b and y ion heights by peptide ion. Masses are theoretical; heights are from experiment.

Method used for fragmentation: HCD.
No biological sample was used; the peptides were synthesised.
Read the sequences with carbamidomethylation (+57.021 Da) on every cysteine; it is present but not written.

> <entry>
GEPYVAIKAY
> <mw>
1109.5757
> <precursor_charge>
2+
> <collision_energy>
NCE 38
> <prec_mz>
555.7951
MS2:
381.213 100 y3
182.081 41 y1
664.403 37 y6
565.334 36 y5
187.071 26 b2
494.297 26 y4
253.118 23 y2
462.763 20 y8(2+)
827.466 18 y7
284.124 8 b3
924.519 4 y8
447.187 3 b4
617.293 2 b6
546.256 2 b5
414.237 1 y7(2+)
929.509 1 b9
730.377 1 b7
332.705 1 y6(2+)

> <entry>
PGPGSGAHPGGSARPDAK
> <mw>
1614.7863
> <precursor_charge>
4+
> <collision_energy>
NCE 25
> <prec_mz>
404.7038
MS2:
487.911 100 y16(3+)
478.251 88 y10(2+)
466.888 81 b16(3+)
218.150 81 y2
506.918 63 y17(3+)
682.837 53 y15(2+)
319.170 39 y10(3+)
155.081 37 b2
331.156 31 b8(2+)
524.246 15 b7
147.113 14 y1
610.810 10 y13(2+)
490.568 10 b17(3+)
654.326 9 y14(2+)
661.305 9 b8
455.560 9 y15(3+)

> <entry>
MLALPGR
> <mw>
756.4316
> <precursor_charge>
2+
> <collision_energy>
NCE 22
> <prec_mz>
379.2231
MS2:
513.314 100 y5
245.132 23 b2
329.193 23 y3
626.398 20 y6
316.169 14 b3
442.277 14 y4
313.703 3 y6(2+)
175.119 1 y1
429.253 1 b4
221.642 1 y4(2+)
232.140 1 y2
257.161 1 y5(2+)

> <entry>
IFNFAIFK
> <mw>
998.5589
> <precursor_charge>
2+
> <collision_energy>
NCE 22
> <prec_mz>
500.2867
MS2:
739.414 100 y6
886.482 50 y7
261.160 38 b2
625.371 12 y5
294.181 6 y2
478.302 5 y4
443.745 5 y7(2+)
375.203 5 b3
593.308 3 b5
147.113 3 y1
407.265 2 y3
706.392 1 b6
522.271 1 b4
370.211 1 y6(2+)
853.461 1 b7

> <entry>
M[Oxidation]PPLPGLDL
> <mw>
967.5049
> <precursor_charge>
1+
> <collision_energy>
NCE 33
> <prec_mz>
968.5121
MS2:
514.287 100 y5
455.232 34 b4
821.477 22 y8
342.148 21 b3
245.095 13 b2
724.424 6 y7
627.371 4 y6
247.129 4 y2
722.391 3 b7
417.234 2 y4
360.213 2 y3
609.307 1 b6
837.417 1 b8
552.285 1 b5

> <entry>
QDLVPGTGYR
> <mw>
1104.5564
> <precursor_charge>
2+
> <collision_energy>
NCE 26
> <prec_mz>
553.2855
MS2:
650.326 100 y6
357.177 24 b3
553.298 20 b5
325.666 12 y6(2+)
244.093 10 b2
456.245 9 b4
749.394 9 y7
862.478 8 y8
977.505 2 y9
395.204 1 y3
496.251 1 y4
175.119 1 y1
375.201 1 y7(2+)

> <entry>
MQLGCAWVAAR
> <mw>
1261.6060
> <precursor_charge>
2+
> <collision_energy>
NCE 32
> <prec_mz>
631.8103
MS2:
1003.514 100 y9
890.430 91 y8
260.106 81 b2
673.378 22 y6
602.341 21 y5
833.409 19 y7
317.193 15 y3
416.262 14 y4
373.190 9 b3
175.119 8 y1
246.156 5 y2
1131.573 5 y10
430.212 2 b4
417.208 1 y7(2+)
502.261 1 y9(2+)
661.280 1 b6
946.427 1 b8
566.290 1 y10(2+)
590.242 1 b5
847.359 1 b7

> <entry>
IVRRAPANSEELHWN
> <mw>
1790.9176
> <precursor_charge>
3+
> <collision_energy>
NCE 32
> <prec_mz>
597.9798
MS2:
737.400 100 b13(2+)
668.870 86 b12(2+)
612.328 64 b11(2+)
319.140 15 y2
547.807 7 b10(2+)
456.199 4 y3
483.286 2 b9(2+)
569.283 2 y4
133.061 2 y1
1336.733 2 b12
439.770 1 b8(2+)
263.185 1 b4(2+)
698.326 1 y5
382.748 1 b7(2+)
369.261 1 b3
298.703 1 b5(2+)
830.439 1 b14(2+)
213.160 1 b2
596.399 1 b5
525.362 1 b4
1223.649 1 b11

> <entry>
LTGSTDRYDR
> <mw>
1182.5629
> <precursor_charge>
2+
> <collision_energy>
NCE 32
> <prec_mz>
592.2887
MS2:
175.119 100 y1
1009.458 80 b9
535.747 15 y9(2+)
575.267 12 b6
609.310 9 y4
485.223 8 y8(2+)
215.139 8 b2
453.209 5 y3